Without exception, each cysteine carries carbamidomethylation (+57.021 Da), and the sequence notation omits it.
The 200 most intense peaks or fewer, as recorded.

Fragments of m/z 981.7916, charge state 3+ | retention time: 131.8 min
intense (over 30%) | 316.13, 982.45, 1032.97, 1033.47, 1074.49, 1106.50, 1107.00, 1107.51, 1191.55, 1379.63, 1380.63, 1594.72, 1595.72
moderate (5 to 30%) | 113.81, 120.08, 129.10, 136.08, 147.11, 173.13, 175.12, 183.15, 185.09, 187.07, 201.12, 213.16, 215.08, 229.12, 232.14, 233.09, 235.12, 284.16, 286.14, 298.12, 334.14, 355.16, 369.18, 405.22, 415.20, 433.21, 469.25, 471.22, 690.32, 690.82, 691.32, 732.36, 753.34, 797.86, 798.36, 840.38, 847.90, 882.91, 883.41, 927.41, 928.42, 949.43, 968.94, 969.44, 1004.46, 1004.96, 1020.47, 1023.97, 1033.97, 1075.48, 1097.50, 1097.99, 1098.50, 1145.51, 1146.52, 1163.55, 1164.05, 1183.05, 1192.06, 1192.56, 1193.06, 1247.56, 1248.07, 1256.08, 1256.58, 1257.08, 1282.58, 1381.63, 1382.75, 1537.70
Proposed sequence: MTTVEGLFGAGDAVGGTPHAFSSGSFTEGR, probability 99%
Modified residues: none | Calculated monoisotopic mass: 2942.3505 Da | Precursor error: +0.8 ppm | Bond coverage: 19 of 29 | Neutral mass: 2942.353 Da
Labelled peaks:
120.08,Imm-F
173.13,int(TV-CO)
175.12,y(1)+
187.07,int(EG)
201.12,int(TV)
215.08,b(2)-H2O+
229.12,int(VE)
232.14,y(2)+
233.09,b(2)+
235.12,int(PH)
286.14,int(VEG)
316.13,b(3)-H2O+
334.14,b(3)+
405.22,a(4)+
415.20,b(4)-H2O+
433.21,b(4)+
690.32,y(13)++
690.82,y(13)++ 13C
691.32,y(13)++ 13C2
732.36,b(7)+
797.86,y(16)++
798.36,y(16)++ 13C
840.38,y(8)+
882.91,y(18)++
883.41,y(18)++ 13C
927.41,y(9)+
928.42,y(9)+ 13C
968.94,y(20)++
969.44,y(20)++ 13C
1004.46,y(21)++
1004.96,y(21)++ 13C
1023.97,y(22)-H2O++
1032.97,y(22)++
1033.47,y(22)++ 13C
1033.97,y(22)++ 13C2
1074.49,y(10)+
1097.50,y(23)-H2O++
1097.99,y(23)-H2O++ 13C
1098.50,y(23)-H2O++ 13C2
1106.50,y(23)++
1107.00,y(23)++ 13C
1107.51,y(23)++ 13C2
1145.51,y(11)+
1146.52,y(11)+ 13C
1183.05,y(25)-NH3++
1191.55,y(25)++
1192.06,y(25)++ 13C
1192.56,y(25)++ 13C2
1193.06,y(25)++ 13C3
1247.56,y(26)-NH3++
1256.08,y(26)++
1256.58,y(26)++ 13C
1257.08,y(26)++ 13C2
1282.58,y(12)+
1379.63,y(13)+
1380.63,y(13)+ 13C
1381.63,y(13)+ 13C2
1537.70,y(15)+
1594.72,y(16)+
1595.72,y(16)+ 13C

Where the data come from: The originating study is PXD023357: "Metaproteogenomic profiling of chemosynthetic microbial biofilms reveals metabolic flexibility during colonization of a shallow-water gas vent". Sample details: organism: microbial mat metagenome (Epsilon- and Gammaproteobacteria); material: filamentous microbial biofilm; setting: shallow-water marine gas vent, about 3 m depth; extract: total protein, Laemmli buffer and urea, in-gel trypsin digest; method: label-free nanoLC-MS/MS, C18, Q Exactive HF, data-dependent acquisition. The proteins had been digested by trypsin.